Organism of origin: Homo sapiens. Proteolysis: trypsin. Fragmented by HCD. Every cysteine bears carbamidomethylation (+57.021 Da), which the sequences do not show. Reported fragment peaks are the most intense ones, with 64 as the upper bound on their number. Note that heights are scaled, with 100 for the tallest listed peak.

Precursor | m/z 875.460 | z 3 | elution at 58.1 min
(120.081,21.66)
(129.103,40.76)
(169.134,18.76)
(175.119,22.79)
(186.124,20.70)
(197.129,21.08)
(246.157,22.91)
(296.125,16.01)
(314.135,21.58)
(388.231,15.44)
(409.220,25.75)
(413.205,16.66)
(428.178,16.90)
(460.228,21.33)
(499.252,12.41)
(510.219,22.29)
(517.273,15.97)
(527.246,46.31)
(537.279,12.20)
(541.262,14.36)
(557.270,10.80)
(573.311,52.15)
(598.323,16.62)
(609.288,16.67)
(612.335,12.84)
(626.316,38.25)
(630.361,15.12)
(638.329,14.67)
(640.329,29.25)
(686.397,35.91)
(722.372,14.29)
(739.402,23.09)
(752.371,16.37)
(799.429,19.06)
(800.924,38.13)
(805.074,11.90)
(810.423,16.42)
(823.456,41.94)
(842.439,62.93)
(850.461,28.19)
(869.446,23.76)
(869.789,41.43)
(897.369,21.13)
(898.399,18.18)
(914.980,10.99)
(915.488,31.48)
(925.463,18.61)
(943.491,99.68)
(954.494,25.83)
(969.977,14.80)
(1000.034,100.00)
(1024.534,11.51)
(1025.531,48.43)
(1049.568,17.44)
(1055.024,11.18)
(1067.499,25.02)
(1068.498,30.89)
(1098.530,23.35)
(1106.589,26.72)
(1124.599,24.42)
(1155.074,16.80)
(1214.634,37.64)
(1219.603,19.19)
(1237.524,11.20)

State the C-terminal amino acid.
R (arginine).

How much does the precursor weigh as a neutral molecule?
(m/z − 1.00728) × 3 = 2623.358 Da.

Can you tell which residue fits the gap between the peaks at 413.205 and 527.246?
A gap of 114.041 fits asparagine (N), residue mass 114.043.

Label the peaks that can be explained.
y1+ at 175.119 | y4+ at 460.228 | y5+ at 573.311 | y6+ at 686.397 | y7+ at 823.456 | y8+ at 954.494 | y9+ at 1025.531 | y10+ at 1124.599 | y15++ at 800.924 | y16++ at 850.461 | y17++ at 914.980 | y18++ at 943.491 | y19++ at 1000.034 | y20++ at 1049.568 | y21++ at 1106.589 | y23++ at 1214.634 | y24+++ at 842.439 | b2+ at 197.129 | b4+ at 413.205 | b5+ at 527.246 | b6+ at 626.316 | b7+ at 739.402 | b9+ at 925.463 | b10+ at 1024.534 | b5-NH3+ at 510.219 | b6-NH3+ at 609.288 | b7-NH3+ at 722.372 | a2+ at 169.134 | a5+ at 499.252 | a6+ at 598.323 | p-NH3+++ at 869.789 | int. PSE-H2O at 296.125 | int. PSE at 314.135 | int. PSEN at 428.178 | int. PSENVL at 640.329 | immonium F at 120.081

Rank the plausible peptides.
* VPSENVLGEVGSGFKVAMHILNNGR - firm